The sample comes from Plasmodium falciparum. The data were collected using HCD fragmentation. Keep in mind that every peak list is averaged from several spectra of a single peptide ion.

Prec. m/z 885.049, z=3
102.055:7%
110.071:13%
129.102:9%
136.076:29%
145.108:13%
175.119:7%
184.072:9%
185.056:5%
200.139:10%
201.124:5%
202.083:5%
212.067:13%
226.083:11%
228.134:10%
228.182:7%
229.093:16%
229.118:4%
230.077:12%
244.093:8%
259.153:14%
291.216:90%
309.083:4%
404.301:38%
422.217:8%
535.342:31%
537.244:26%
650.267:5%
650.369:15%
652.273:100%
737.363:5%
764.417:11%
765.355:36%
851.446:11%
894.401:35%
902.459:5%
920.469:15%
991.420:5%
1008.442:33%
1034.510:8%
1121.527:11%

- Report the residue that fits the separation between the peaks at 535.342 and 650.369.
  Measured gap 115.027 versus residue mass 115.027: a match to aspartate (D).

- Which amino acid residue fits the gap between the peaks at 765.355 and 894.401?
  The step is 129.046; glutamate (E) has residue mass 129.043 and matches it.

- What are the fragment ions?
  102.06 (E immonium), 136.08 (Y immonium), 145.11 (tag ion), 184.07 (internal SN-H2O), 200.14 (internal NL-CO), 201.12 (internal DI-CO), 202.08 (internal SN), 226.08 (internal EN-H2O), 228.13 (internal NL), 229.09 (internal NN), 229.12 (internal DI), 230.08 (internal DN), 244.09 (internal EN), 259.15 (b1), 291.22 (y1), 404.30 (y2), 422.22 (b2), 535.34 (y3), 537.24 (b3), 650.37 (y4), 652.27 (b4), 737.36 (a5), 764.42 (y5), 765.36 (b5), 851.45 (y6), 894.40 (b6), 920.47 (y7-H3PO4), 991.42 (b7-NH3), 1008.44 (b7), 1034.51 (y8-H3PO4), 1121.53 (b8)

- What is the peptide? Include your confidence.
  (itraq4)-NYDDIENLGDNNNS(ph)SNDMLK(itraq4) (85%) or (itraq4)-NYDDIENLGDNNNSS(ph)NDMLK(itraq4) (15%)